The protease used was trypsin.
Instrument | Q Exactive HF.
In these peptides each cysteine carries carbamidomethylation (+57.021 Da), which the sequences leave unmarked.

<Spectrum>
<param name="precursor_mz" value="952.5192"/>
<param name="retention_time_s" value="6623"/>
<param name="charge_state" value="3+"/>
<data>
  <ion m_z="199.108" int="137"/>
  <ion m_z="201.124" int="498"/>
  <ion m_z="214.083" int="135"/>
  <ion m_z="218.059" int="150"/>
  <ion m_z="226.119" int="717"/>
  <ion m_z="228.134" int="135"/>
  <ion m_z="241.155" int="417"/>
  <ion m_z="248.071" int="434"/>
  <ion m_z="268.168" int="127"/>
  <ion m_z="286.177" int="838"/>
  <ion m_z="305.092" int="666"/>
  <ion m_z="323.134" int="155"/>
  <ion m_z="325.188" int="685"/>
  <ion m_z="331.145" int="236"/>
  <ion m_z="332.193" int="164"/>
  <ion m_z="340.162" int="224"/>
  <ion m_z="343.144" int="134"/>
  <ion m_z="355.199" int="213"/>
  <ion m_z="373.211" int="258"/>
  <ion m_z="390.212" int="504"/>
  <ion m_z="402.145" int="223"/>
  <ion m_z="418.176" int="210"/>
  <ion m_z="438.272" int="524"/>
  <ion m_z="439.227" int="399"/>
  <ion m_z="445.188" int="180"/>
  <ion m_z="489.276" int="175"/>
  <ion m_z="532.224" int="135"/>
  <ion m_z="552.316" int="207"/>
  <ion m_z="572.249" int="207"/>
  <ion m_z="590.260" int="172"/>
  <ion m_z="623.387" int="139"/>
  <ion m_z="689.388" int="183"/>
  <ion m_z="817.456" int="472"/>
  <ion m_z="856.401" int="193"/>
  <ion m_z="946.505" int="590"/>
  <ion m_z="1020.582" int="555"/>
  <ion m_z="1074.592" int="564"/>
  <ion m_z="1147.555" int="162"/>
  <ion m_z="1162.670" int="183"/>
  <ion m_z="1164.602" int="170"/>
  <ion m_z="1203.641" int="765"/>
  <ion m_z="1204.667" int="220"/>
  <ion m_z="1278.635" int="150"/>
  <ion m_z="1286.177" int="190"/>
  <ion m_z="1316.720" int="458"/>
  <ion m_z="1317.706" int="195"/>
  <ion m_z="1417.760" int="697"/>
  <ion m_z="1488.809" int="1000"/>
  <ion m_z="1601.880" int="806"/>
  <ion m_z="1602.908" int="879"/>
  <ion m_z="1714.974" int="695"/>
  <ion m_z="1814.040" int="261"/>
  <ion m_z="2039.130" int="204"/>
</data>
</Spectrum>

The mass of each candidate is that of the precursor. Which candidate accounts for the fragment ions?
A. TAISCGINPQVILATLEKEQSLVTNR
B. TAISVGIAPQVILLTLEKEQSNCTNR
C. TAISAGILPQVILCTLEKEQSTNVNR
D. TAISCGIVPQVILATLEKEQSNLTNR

Chosen: A (TAISCGINPQVILATLEKEQSLVTNR).

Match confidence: 99%
Assigned peaks:
390.212 → y3
489.276 → y4
689.388 → y6
817.456 → y7
946.505 → y8
1074.592 → y9
1203.641 → y10
1316.720 → y11
1417.760 → y12
1488.809 → y13
1601.880 → y14
1714.974 → y15
1814.040 → y16
2039.130 → y18
286.177 → b3
373.211 → b4
590.260 → b6
268.168 → b3-H2O
355.199 → b4-H2O
572.249 → b6-H2O
201.124 → int(IS)
218.059 → int(CG)
226.119 → int(PQ)
228.134 → int(IN)
248.071 → int(SC)
305.092 → int(SCG)
325.188 → int(INP)
331.145 → int(CGI)
340.162 → int(NPQ)
418.176 → int(ISCG)
438.272 → int(PQVI)
439.227 → int(NPQV)
445.188 → int(CGIN)